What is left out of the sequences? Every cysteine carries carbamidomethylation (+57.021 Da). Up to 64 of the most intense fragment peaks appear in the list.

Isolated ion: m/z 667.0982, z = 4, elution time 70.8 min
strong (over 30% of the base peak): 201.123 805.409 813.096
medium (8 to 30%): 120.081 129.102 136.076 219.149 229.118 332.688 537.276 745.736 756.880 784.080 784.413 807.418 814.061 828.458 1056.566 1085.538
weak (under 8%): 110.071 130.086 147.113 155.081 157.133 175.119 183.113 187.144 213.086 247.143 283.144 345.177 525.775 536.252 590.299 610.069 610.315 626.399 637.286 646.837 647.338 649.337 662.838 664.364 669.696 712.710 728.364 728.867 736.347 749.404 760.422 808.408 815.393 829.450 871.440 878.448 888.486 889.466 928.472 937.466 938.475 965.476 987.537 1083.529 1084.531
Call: DISDVERLKPGYLEATVDWFRR (secure, 99%)
Modified residues: none
Calculated mass: 2664.3660 Da
Bonds covered: 16 of 21
Source protein: Inorganic pyrophosphatase (Ppa1, Q9D819)
Position in protein: 171-192
Taxon: Mus musculus
Order not fixed by the main ion series: D1-I2, A15-T16, V17-D18, W19-R21
Assigned peaks: 813.096 -> y20+++, 201.123 -> a2, 805.409 -> y13++, 120.081 -> imm. F, 332.688 -> y4++, 784.413 -> y19+++ M+1, 229.118 -> b2, 745.736 -> y18+++, 1085.538 -> b19-H2O++, 136.076 -> imm. Y, 784.080 -> y19+++, 1056.566 -> b9, 537.276 -> y13+++, 756.880 -> y12++, 590.299 -> y9++, 175.119 -> y1, 647.338 -> y4-NH3, 712.710 -> y17+++, 928.472 -> b8, 646.837 -> y10++, 808.408 -> b14++, 525.775 -> y8++, 728.867 -> y11++ M+1, 664.364 -> y4, 728.364 -> y11++, 155.081 -> internal PG, 610.315 -> y20++++ M+1, 669.696 -> y16+++, 610.069 -> y20++++, 815.393 -> b7, 662.838 -> precursor-NH3++++, 878.448 -> y6

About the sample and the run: Species listed for the study: Homo sapiens and Mus musculus. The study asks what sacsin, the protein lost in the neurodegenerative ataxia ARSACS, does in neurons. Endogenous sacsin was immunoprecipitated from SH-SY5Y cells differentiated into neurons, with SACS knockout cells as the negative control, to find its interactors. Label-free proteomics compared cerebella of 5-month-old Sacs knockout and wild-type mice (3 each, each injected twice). Proteins were subjected to digestion with trypsin. Fragmentation mode: HCD.